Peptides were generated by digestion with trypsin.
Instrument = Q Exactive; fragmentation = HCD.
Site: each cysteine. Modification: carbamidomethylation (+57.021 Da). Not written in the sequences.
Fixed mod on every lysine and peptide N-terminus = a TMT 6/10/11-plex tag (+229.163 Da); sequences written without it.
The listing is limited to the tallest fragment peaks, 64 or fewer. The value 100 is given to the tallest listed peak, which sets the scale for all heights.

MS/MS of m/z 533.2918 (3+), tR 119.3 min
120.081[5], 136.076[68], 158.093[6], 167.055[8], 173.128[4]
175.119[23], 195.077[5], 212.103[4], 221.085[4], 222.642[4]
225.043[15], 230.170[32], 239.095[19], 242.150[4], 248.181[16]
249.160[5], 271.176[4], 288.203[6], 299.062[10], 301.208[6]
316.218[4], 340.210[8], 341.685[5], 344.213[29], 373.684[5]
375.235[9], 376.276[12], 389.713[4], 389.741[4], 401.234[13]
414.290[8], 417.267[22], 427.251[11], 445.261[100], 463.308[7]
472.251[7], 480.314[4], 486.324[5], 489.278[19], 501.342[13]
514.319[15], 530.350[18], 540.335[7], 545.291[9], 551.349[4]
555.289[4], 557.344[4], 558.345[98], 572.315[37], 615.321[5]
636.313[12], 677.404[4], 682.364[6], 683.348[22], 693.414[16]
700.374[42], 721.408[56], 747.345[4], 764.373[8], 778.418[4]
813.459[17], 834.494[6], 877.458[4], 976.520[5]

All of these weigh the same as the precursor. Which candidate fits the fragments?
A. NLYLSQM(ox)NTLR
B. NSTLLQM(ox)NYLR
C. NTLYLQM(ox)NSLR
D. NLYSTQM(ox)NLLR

C; NTLYLQM(ox)NSLR. Matched ions (b and y): 3 for A, 3 for B, 12 for C and 3 for D.

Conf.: high, 99%
Ions assigned: 445.261 [b2], 558.345 [b3], 136.076 [imm Y], 721.408 [b4], 700.374 [y6-CH4SO], 572.315 [y5-CH4SO], 230.170 [tag ion], 344.213 [b1], 175.119 [y1], 417.267 [a2], 489.278 [y4], 530.350 [a3], 813.459 [y7-CH4SO], 693.414 [a4], 636.313 [y5], 427.251 [b2-H2O], 375.235 [y3], 764.373 [y6], 540.335 [b3-H2O], 472.251 [y4-NH3], 834.494 [b5], 288.203 [y2], 158.093 [y1-NH3], 976.520 [y8-CH4SO], 373.684 [y6-H2O(2+)], 747.345 [y6-NH3], 316.218 [a1], 242.150 [internal LQ], 271.176 [y2-NH3], 877.458 [y7]